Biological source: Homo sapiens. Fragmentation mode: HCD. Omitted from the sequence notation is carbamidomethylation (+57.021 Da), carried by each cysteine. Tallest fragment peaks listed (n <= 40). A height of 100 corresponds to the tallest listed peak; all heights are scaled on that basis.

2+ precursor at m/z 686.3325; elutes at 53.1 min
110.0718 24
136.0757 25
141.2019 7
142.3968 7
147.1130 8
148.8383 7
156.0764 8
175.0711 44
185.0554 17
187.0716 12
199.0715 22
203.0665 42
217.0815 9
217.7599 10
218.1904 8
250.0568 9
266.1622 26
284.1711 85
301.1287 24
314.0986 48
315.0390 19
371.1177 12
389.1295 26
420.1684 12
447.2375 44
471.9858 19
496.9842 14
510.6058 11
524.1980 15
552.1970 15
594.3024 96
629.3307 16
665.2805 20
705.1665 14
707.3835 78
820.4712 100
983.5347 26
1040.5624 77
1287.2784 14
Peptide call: DSEGYLLFYHK (high)
Explained intensity: 83%; Backbone bonds with an ion: 9 of 10; Stretches of unproven order: D1-S2
Ions assigned:
y1 147.1130
y2 284.1711
y3 447.2375
y4 594.3024
y5 707.3835
y6 820.4712
y7 983.5347
y8 1040.5624
b2 203.0665
b4 389.1295
b5 552.1970
b6 665.2805
y2-H2O 266.1622
b2-H2O 185.0554
b3-H2O 314.0986
b4-H2O 371.1177
a2 175.0711
a5 524.1980
int EG 187.0716
int SE-H2O 199.0715
int SE 217.0815
int YH 301.1287
Imm-H 110.0718
Imm-Y 136.0757